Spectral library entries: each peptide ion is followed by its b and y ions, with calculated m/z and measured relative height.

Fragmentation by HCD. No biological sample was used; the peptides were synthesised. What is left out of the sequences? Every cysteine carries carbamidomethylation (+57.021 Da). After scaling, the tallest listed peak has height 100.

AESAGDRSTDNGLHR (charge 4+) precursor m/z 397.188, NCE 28
    [711.3533,5] y6
    [693.3295,5] y13²⁺
    [649.8134,30] y12²⁺
    [614.2949,100] y11²⁺
    [596.3263,10] y5
    [585.7842,6] y10²⁺
    [528.2707,10] y9²⁺
    [482.2834,13] y4
    [462.5554,16] y13³⁺
    [433.5447,13] y12³⁺
    [425.2619,5] y3
    [409.8657,7] y11³⁺
    [312.1779,20] y2
    [298.6668,5] y5²⁺
    [241.6453,9] y4²⁺
    [213.1346,4] y3²⁺
    [201.0870,24] b2
    [175.1190,18] y1

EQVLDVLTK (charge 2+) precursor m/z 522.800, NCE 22
    [787.4924,64] y7
    [688.4240,92] y6
    [575.3399,100] y5
    [460.3130,34] y4
    [458.2791,4] y8²⁺
    [394.2498,34] y7²⁺
    [361.2445,34] y3
    [357.1768,11] b3
    [344.7156,2] y6²⁺
    [258.1085,40] b2
    [248.1605,27] y2
    [147.1128,14] y1

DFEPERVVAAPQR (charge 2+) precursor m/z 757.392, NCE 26
    [1339.6641,3] b12
    [1114.5527,7] b10
    [1043.5156,2] b9
    [972.4785,1] b8
    [740.4413,2] y7
    [699.8781,100] y12²⁺
    [641.3729,1] y6
    [561.8226,27] y10²⁺
    [542.3045,1] y5
    [471.2674,2] y4
    [448.7749,10] y8²⁺
    [400.2303,4] y3
    [263.1026,1] b2
    [175.1190,5] y1

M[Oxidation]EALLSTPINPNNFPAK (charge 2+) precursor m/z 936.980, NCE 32
    [1525.8373,5] y14
    [1412.7533,19] y13
    [1299.6692,30] y12
    [1212.6372,15] y11
    [1111.5895,48] y10
    [901.4526,14] y8
    [787.4097,40] y7
    [661.3225,4] b6
    [650.3383,3] y12²⁺
    [576.3140,5] y5
    [574.2905,8] b5
    [556.2984,5] y10²⁺
    [462.2711,7] y4
    [461.2065,37] b4
    [348.1224,100] b3
    [315.2027,18] y3
    [277.0853,55] b2
    [147.1128,4] y1

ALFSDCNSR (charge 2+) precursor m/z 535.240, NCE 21
    [885.3519,60] y7
    [738.2835,46] y6
    [651.2515,14] y5
    [536.2245,7] y4
    [534.2559,2] b5
    [499.7216,8] y8²⁺
    [443.1796,100] y7²⁺
    [419.2289,3] b4
    [376.1939,2] y3
    [332.1969,11] b3
    [185.1284,34] b2
    [175.1190,1] y1

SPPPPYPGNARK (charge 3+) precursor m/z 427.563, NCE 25
    [999.5370,2] y9
    [902.4843,8] y8
    [642.3682,16] y6
    [639.3137,2] b6
    [597.3250,2] y11²⁺
    [548.7985,100] y10²⁺
    [545.3154,4] y5
    [500.2722,55] y9²⁺
    [488.2939,2] y4
    [476.2504,6] b5
    [451.7458,8] y8²⁺
    [379.1976,2] b4
    [321.6877,12] y6²⁺
    [282.1448,3] b3
    [185.0921,18] b2

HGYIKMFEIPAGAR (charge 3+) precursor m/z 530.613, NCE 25
    [1119.5656,5] b9
    [1006.4815,5] b8
    [991.5030,2] y9
    [860.4625,11] y8
    [726.8870,16] y13²⁺
    [713.3940,17] y7
    [698.3763,2] y12²⁺
    [616.8446,1] y11²⁺
    [599.3300,5] b5
    [584.3515,17] y6
    [560.2864,47] b9²⁺
    [503.7444,16] b8²⁺
    [496.2551,2] y9²⁺
    [471.2674,100] y5
    [439.2231,10] b7²⁺
    [374.2146,4] y4
    [365.6889,4] b6²⁺
    [358.1510,2] b3
    [292.6794,2] y6²⁺
    [236.1373,20] y5²⁺
    [195.0876,5] b2

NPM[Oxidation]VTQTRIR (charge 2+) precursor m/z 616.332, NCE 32
    [774.4581,40] y6
    [559.3110,80] y9²⁺
    [510.7846,20] y8²⁺
    [212.1030,20] b2
    [175.1190,100] y1

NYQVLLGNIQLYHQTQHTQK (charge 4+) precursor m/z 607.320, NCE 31
    [1411.7076,4] y11
    [1283.6492,4] y10
    [1170.5651,10] y9
    [1011.0500,5] y17²⁺
    [1007.5017,14] y8
    [961.5157,25] y16²⁺
    [904.9738,56] y15²⁺
    [902.4730,3] b8
    [870.4428,13] y7
    [848.4317,100] y14²⁺
    [819.9210,19] y13²⁺
    [788.4301,4] b7
    [771.4097,4] y19³⁺
    [762.8995,24] y12²⁺
    [742.3842,12] y6
    [731.4086,4] b6
    [706.3575,38] y11²⁺
    [642.3282,35] y10²⁺
    [641.3365,6] y5
    [618.3246,16] b5
    [603.6516,7] y15³⁺
    [585.7861,17] y9²⁺
    [565.9569,4] y14³⁺
    [513.2780,11] y4
    [508.9354,3] y12³⁺
    [505.2405,30] b4
    [504.2545,15] y8²⁺
    [406.1721,49] b3
    [376.2191,12] y3
    [278.1135,22] b2
    [275.1714,6] y2
    [147.1128,4] y1